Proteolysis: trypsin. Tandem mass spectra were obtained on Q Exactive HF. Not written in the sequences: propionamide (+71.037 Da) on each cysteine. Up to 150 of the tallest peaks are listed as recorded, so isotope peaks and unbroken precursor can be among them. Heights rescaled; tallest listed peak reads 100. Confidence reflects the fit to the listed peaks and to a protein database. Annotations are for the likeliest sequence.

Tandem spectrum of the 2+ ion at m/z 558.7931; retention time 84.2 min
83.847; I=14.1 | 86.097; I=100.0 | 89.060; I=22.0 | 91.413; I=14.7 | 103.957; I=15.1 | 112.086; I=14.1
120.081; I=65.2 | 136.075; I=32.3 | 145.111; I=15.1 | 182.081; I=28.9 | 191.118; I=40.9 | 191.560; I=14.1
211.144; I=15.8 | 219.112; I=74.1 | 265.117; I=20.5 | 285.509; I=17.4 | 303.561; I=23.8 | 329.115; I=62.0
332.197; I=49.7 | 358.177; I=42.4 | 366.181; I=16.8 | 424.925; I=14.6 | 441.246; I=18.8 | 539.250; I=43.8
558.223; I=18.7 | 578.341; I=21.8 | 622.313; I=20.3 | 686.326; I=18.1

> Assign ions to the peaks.
86.097 Imm-L/I, 219.112 b2, 120.081 Imm-F, 329.115 y2, 332.197 b3, 539.250 y4, 358.177 int PLM(ox), 191.118 a2, 136.075 Imm-Y, 182.081 y1, 578.341 b5, 265.117 y2-CH4SO, 686.326 y5, 211.144 int PL

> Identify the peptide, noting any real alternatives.
FALVFPLM(ox)Y
Estimated probability: 0.99

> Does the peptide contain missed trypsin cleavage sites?
The peptide contains none.

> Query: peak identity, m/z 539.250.
The signal at m/z 539.250 corresponds to y4, namely the last 4 residues (PLMY), charge 1+.